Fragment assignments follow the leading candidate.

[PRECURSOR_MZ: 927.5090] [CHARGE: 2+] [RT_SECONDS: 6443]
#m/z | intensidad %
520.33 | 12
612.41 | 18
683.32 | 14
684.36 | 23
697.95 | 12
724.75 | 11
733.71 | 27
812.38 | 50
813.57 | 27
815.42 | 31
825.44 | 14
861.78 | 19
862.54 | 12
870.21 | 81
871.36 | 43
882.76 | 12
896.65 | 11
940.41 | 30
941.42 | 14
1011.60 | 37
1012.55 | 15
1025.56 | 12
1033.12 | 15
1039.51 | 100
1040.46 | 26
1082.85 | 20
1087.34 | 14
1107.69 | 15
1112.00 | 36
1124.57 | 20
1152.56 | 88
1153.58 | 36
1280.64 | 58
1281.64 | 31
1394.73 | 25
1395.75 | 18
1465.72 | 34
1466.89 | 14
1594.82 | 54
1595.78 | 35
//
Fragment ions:
y7	815.42
y15++	870.21
b5	612.41
b6	683.32
b7	812.38
b8	940.41
b9	1039.51
b9++	520.33
b10	1152.56
b11	1280.64
b12	1394.73
b12++	697.95
b13	1465.72
b14	1594.82
y6-H2O	684.36
y9-NH3	1025.56
a10	1124.57
b7 13C	813.57
b8 13C	941.42
b9 13C	1040.46
b10 13C	1153.58
b11 13C	1281.64
b12 13C	1395.75
b13 13C	1466.89
b14 13C	1595.78
Peptide call: DVLQRAEQVLQNAEKL
Match probability: 0.99
Alternative assignments: nothing close
Modifications: none
Calculated monoisotopic mass: 1853.0007 Da
Mass error: +1.5 ppm
Intensity explained: 74%
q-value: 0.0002
Protein: Fimbrin (fim1, O59945)
Residues: 318-333
Neutral mass: 1853.003 Da
Order not fixed by the main ion series: V2-R5, K15-L16

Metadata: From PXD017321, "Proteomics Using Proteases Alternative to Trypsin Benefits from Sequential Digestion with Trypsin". Sample species: Schizosaccharomyces pombe OY26. Sample details: strain: oy26; material: whole cell lysate; extract: in-gel digest with AspN. The digestion used Asp-N. The measurements used LTQ Orbitrap Elite as the mass spectrometer and CID for fragmentation. Low-resolution MS/MS; allow 0.5 m/z on fragment masses.